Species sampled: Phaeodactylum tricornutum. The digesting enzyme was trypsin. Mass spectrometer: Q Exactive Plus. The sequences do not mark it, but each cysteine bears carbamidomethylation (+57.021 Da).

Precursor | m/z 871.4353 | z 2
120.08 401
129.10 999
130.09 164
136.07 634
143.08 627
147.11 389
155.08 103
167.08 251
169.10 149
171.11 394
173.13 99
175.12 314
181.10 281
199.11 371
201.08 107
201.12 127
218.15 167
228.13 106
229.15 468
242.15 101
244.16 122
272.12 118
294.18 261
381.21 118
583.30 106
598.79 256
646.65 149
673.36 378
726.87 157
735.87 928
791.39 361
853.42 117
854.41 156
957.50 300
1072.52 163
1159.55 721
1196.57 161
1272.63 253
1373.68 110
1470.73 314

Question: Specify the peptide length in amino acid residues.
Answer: 16 residues long.

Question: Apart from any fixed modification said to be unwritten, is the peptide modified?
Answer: Modifications to report: none.

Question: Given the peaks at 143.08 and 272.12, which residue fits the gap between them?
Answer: The gap is 129.04, which matches glutamate (E), residue mass 129.04.

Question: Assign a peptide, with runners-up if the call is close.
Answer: AAEPTLSDTFKEAYAK - 0.99

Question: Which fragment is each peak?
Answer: y1+ at 147.11; y2+ at 218.15; y3+ at 381.21; y8+ at 957.50; y9+ at 1072.52; y10+ at 1159.55; y11+ at 1272.63; y12+ at 1373.68; y13+ at 1470.73; y13++ at 735.87; b2+ at 143.08; b3+ at 272.12; b6+ at 583.30; y1-H2O+ at 129.10; y1-NH3+ at 130.09; y2-NH3+ at 201.12; y13-H2O++ at 726.87; y14-H2O++ at 791.39; int. PT-CO at 171.11; int. PT-H2O at 181.10; int. PT at 199.11; int. AE at 201.08; immonium F at 120.08; immonium Y at 136.07

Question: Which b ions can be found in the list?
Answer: b2, b3 and b6.

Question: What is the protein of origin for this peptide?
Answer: Obg-like ATPase homolog (PHATRDRAFT_23371, B7GBB5), residues 186 to 201.

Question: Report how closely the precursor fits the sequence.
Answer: Using the theoretical m/z of 871.4358, one obtains an error of -0.6 ppm.

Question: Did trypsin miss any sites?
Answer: 1 in total, after K11.